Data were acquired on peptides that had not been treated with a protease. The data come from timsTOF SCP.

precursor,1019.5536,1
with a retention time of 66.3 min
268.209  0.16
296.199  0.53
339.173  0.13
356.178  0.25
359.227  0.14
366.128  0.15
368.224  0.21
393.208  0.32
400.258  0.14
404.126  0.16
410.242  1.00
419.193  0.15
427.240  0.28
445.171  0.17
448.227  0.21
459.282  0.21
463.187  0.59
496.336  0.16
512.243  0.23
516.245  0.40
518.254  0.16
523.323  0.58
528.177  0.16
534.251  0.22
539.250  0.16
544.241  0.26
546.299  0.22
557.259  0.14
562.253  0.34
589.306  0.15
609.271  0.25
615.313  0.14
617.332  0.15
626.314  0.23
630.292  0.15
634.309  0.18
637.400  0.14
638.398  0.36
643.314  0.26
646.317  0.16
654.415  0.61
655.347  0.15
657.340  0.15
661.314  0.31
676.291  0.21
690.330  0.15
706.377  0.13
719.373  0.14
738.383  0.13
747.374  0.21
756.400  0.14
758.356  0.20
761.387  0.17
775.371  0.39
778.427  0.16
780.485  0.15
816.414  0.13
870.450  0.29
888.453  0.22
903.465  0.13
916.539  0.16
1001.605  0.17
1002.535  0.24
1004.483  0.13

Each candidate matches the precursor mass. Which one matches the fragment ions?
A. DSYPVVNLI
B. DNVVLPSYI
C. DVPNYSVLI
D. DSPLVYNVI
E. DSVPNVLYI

Answer: A
The counts of b and y ions that match are 8 for A, 1 for B, 3 for C, 1 for D and 1 for E.

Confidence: high
Peak identities: {"int. PVV": 296.20, "y3": 359.23, "b3": 366.13, "int. PVVN": 410.24, "b4-H2O": 445.17, "b4": 463.19, "int. PVVNL": 523.32, "a5": 534.25, "b5-H2O": 544.24, "b5": 562.25, "y6-NH3": 637.40, "b6-H2O": 643.31, "y6": 654.42, "b6": 661.31, "a7": 747.37, "b7-NH3": 758.36, "b7": 775.37, "b8-H2O": 870.45, "b8": 888.45, "parent-NH3": 1002.54}